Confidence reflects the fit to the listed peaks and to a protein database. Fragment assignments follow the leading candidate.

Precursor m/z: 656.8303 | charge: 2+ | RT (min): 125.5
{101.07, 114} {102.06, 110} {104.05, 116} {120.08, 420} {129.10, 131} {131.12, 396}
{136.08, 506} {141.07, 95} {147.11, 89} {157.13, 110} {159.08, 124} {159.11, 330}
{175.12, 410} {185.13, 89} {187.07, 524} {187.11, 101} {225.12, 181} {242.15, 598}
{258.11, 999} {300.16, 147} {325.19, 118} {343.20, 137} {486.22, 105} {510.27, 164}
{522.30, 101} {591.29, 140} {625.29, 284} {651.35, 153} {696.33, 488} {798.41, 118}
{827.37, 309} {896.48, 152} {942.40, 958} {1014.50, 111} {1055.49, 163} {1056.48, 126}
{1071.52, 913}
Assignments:
  175.12 y1 +R
  522.30 y4 +ALY
  651.35 y5 +E
  798.41 y6 +F
  1014.50 y8 +TD
  1071.52 y9 +G
  242.15 b2 +IQ
  225.12 b2-17
  101.07 immonium Q
  102.06 immonium E
  120.08 immonium F
  136.08 immonium Y
Peptide call: IQGTDFEALYR (very high)
PTMs: none; Theoretical neutral mass: 1311.6459 Da; Mass error: +0.1 ppm; Bond coverage: 6 of 10; Order not shown by the fragments: I1-Q2, T4-D5, A8-Y10

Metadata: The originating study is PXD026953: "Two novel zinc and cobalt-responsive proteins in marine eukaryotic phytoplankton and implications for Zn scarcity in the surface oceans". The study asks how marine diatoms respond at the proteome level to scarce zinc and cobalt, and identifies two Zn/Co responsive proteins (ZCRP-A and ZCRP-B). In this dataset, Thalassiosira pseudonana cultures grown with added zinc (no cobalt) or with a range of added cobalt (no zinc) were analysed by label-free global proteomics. The enzyme used for digestion was trypsin. Instrument used: Q Exactive.